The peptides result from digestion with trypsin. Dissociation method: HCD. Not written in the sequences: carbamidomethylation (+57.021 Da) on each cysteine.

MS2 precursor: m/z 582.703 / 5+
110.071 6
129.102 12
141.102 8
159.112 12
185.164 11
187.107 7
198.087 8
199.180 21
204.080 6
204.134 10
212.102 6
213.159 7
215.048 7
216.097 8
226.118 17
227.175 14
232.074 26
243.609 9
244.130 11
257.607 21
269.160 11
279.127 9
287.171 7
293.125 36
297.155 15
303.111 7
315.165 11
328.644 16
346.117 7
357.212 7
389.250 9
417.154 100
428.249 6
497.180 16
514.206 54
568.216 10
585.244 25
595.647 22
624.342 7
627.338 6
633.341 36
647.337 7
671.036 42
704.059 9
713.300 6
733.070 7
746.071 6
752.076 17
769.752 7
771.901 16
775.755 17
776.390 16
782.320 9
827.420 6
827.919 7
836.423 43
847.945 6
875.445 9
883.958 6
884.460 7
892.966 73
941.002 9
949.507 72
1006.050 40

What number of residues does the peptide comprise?
Length: 27 residues.

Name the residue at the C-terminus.
It is lysine (K).

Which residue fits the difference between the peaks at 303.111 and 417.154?
Between the peaks lies a gap of 114.043, matching asparagine (N), for which the residue mass is 114.043.

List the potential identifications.
* ACANPAAGSVILLENLRFHVEEEGKGK: 0.99

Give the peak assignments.
110.07 is H immonium; 129.10 is y1-H2O; 185.16 is VI-CO internal; 187.11 is y2-NH3; 198.09 is AGS-H2O internal; 199.18 is IL-CO internal; 204.08 is a2; 204.13 is y2; 212.10 is NP internal; 213.16 is VI internal; 216.10 is AGS internal; 226.12 is GSV-H2O internal; 227.18 is IL internal; 232.07 is b2; 244.13 is GSV internal; 297.16 is PAAG internal; 303.11 is b3; 315.17 is y6-H2O++; 346.12 is CAN internal; 357.21 is GSVI internal; 389.25 is y4; 417.15 is b4; 497.18 is b5-NH3; 514.21 is b5; 568.22 is b6-NH3; 585.24 is b6; 595.65 is y15+++; 633.34 is y16+++; 647.34 is y6; 671.04 is y17+++; 704.06 is y18+++; 713.30 is b8; 733.07 is y19+++; 752.08 is y20+++; 771.90 is y13++; 775.76 is y21+++; 782.32 is b9-H2O; 827.42 is y14-H2O++; 827.92 is y14-H2O++ iso1; 836.42 is y14++; 875.45 is y8; 883.96 is y15-H2O++; 884.46 is y15-NH3++; 892.97 is y15++; 949.51 is b18++; 1006.05 is y17++

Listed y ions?
y2, y4, y6, y8, y13, y14, y15, y16, y17, y18, y19, y20 and y21.